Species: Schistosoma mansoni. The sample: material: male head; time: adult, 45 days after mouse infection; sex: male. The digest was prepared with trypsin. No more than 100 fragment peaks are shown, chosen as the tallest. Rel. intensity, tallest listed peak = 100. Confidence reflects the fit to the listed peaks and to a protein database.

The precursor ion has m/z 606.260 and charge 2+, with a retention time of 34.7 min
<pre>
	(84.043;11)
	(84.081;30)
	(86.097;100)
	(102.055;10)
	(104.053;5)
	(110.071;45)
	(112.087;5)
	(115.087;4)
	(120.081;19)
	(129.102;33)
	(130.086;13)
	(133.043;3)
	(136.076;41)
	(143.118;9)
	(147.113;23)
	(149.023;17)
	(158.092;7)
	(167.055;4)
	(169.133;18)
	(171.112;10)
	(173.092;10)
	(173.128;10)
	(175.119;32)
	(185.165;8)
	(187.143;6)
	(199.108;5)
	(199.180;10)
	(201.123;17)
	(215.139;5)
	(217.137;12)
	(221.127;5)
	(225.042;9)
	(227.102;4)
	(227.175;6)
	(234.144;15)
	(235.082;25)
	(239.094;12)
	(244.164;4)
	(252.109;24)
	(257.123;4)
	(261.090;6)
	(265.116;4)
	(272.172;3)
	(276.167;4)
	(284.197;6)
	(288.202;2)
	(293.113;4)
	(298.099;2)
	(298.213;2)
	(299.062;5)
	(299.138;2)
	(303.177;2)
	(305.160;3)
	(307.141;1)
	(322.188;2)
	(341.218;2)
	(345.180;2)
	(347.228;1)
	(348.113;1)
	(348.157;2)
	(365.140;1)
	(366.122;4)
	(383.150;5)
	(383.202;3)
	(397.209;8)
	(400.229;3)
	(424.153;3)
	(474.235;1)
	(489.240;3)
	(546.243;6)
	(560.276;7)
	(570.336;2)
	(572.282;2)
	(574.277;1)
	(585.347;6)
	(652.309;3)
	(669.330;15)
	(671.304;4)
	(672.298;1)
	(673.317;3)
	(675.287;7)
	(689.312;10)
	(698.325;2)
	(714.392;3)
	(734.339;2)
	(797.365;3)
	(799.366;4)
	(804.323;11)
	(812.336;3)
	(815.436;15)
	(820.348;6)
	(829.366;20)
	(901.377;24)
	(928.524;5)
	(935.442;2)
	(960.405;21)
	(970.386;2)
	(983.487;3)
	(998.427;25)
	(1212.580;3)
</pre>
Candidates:
1. NHMC(cam)PSYFR (99%)
Mods: carbamidomethylation on C4 | Calculated monoisotopic mass: 1210.5012 Da | Explained intensity: 31% | Bond coverage: 6 of 8 | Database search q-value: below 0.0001 | Neutral mass: 1210.505 Da
Fragment matches:
mz,ion
104.053,immonium M
110.071,immonium H
112.087,immonium R-NH3
120.081,immonium F
133.043,immonium C(cam)
136.076,immonium Y
158.092,y1-NH3
175.119,y1
235.082,b2-NH3
252.109,b2
305.160,y2-NH3
322.188,y2
348.157,internal PSY
365.140,b3-H2O
366.122,b3-NH3
383.150,b3
572.282,y4
652.309,y5-NH3
669.330,y5
812.336,y6-NH3
829.366,y6
960.405,y7
Likely co-fragmented peptide: GILITEGKPQR/2 at m/z 606.36, with b2 171.112, b3 284.197, y2 303.177, y3 400.229, y5 585.347, y6 714.392, y7 815.436, y8 928.524